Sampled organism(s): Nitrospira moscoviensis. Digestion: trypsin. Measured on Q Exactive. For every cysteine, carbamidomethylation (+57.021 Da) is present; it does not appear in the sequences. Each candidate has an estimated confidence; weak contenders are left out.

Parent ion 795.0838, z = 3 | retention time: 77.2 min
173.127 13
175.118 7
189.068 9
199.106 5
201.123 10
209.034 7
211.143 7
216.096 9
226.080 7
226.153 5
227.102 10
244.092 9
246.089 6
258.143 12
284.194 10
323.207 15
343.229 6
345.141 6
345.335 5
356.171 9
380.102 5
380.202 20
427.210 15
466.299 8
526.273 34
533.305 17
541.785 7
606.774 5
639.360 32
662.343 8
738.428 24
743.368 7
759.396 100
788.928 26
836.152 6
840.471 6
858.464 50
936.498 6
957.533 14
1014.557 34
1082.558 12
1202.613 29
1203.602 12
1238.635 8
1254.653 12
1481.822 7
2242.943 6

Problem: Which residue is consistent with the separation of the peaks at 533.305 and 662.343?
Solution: gap=129.038; residue=glutamate (E); residue mass=129.043

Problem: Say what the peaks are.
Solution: int. VT-CO (173.127) | y1 (175.118) | int. GM (189.068) | int. PE-CO (199.106) | int. VT (201.123) | int. TN (216.096) | int. NE-H2O (226.080) | int. PE (227.102) | int. NE (244.092) | int. GMG (246.089) | int. SLG (258.143) | int. AVI (284.194) | int. TNE (345.141) | b3 (356.171) | y7^2 (380.202) | b4 (427.210) | b5 (526.273) | y5 (533.305) | b10^2 (541.785) | b6 (639.360) | y6 (662.343) | b7 (738.428) | y7 (759.396) | y8 (858.464) | b9-NH3 (936.498) | y9 (957.533) | y10 (1014.557) | b10 (1082.558) | y12 (1202.613) | b12 (1238.635)

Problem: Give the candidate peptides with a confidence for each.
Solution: AFHAVIVTNEVGMGVVPETSLGR - 99%

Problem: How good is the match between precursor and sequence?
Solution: Calculated m/z 795.0861 implies an error of -2.9 ppm.

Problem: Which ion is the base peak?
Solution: The ion observed at m/z 759.396 is y7. It represents the last 7 residues (PETSLGR), charge 1+.